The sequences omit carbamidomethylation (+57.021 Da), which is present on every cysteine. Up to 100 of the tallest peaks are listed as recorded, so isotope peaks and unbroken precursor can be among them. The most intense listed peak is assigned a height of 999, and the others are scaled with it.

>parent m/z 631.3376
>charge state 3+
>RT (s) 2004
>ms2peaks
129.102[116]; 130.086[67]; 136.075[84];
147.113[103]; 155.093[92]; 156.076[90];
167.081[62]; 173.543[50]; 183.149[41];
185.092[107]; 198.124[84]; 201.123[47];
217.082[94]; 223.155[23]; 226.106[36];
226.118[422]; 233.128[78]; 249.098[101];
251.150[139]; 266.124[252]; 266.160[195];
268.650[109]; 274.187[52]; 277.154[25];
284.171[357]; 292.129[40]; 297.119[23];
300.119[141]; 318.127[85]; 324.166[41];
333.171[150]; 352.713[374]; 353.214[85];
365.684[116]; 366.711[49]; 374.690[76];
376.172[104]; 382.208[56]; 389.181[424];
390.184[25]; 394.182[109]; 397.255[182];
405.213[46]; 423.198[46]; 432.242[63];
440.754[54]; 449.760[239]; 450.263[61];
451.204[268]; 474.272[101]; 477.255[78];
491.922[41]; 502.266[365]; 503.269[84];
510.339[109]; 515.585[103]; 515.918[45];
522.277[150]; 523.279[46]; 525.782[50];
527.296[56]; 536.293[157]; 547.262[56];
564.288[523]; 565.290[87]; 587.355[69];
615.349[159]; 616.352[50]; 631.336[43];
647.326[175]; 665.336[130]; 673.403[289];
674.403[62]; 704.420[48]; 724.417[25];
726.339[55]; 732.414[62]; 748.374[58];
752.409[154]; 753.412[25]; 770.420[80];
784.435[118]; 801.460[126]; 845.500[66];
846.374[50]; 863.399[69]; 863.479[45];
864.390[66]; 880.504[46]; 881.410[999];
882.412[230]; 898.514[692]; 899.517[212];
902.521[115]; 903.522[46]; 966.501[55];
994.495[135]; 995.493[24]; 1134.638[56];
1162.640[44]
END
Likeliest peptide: HQQGITTDIPQYIIHK (confident)
Modifications: none; Formula: C85H134N24O25; Calculated monoisotopic mass: 1890.9952 Da; Error: -2.2 ppm; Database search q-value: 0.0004; Observed mass: 1890.991 Da; Residues whose order the peaks leave open: H1-Q2, T7-D8
Peak annotations:
- 147.113: y1 +K
- 284.171: y2 +H
- 397.255: y3 +I
- 510.339: y4 +I
- 673.403: y5 +Y
- 801.460: y6 +Q
- 898.514: y7 +P
- 449.760: y7 2+
- 266.124: b2 +HQ
- 394.182: b3 +Q
- 451.204: b4 +G
- 226.106: b4 2+
- 564.288: b5 +I
- 665.336: b6 +T
- 333.171: b6 2+
- 881.410: b8 +TD
- 994.495: b9 +I
- 748.374: b13 2+
- 129.102: y1-H2O
- 130.086: y1-NH3
- 266.160: y2-H2O
- 784.435: y6-NH3
- 249.098: b2-NH3
- 376.172: b3-H2O
- 547.262: b5-NH3
- 647.326: b6-H2O
- 324.166: b6-H2O 2+
- 374.690: b7-H2O 2+
- 863.399: b8-H2O
- 864.390: b8-NH3
- 536.293: a5
- 966.501: a9
- 631.336: precursor 3+
- 198.124: internal-PQ-CO
- 217.082: internal-TD
- 223.155: internal-IH-CO
- 226.118: internal-PQ
- 251.150: internal-IH
- 277.154: internal-YI
- 292.129: internal-QY
- 300.119: internal-TTD-H2O
- 318.127: internal-TTD
- 389.181: internal-PQY
- 405.213: internal-QYI
- 502.266: internal-IPQY
- 527.296: internal-YIIH
- 615.349: internal-PQYII
- 752.409: internal-PQYIIH
- 136.075: imm Y
- 390.184: internal-PQY isotope
- 450.263: y7 2+ isotope
- 503.269: internal-IPQY isotope
- 565.290: b5 isotope
- 616.352: internal-PQYII isotope
- 674.403: y5 isotope
- 753.412: internal-PQYIIH isotope
- 882.412: b8 isotope
- 899.517: y7 isotope
- 995.493: b9 isotope

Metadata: Protease: trypsin. The measurements were made on Orbitrap Fusion.